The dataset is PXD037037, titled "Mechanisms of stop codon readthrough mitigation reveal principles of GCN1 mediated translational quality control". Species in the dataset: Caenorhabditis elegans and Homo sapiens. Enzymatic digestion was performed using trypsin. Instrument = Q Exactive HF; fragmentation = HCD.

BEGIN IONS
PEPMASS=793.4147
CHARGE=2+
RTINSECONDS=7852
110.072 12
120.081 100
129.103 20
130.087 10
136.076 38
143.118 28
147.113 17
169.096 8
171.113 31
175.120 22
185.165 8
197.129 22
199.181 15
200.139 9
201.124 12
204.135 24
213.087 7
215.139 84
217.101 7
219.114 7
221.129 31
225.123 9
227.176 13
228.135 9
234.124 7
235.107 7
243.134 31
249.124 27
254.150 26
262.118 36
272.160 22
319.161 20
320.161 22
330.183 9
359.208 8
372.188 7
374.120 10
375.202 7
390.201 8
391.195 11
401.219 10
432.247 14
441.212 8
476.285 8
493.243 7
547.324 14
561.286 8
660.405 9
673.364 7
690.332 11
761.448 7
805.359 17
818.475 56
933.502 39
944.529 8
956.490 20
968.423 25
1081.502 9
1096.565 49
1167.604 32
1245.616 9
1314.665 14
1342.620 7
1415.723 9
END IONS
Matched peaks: y1 (175.120), y4 (476.285), y5 (547.324), y6 (660.405), y7 (761.448), y8 (818.475), y9 (933.502), y10 (1096.565), y11 (1167.604), y12 (1314.665), y13 (1415.723), b2 (171.113), b3 (272.160), b3-H2O (254.150), b4-H2O (401.219), a2 (143.118), internal TI-H2O (197.129), internal VT (201.124), internal TI (215.139), internal FA (219.114), internal TF-CO (221.129), internal AY (235.107), internal TF (249.124), internal TFA (320.161), immonium F (120.081), immonium Y (136.076)
Plausible peptides:
- AVTFAYN(+0.98)GTIASTLR (very high, 99%)
Molecular formula: C71H112N18O23
Calculated mass: 1584.8148 Da
Intensity explained: 61%
Bond coverage: 11 of 14
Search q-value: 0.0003
Protein's organism: Caenorhabditis elegans
Neutral mass: 1584.815 Da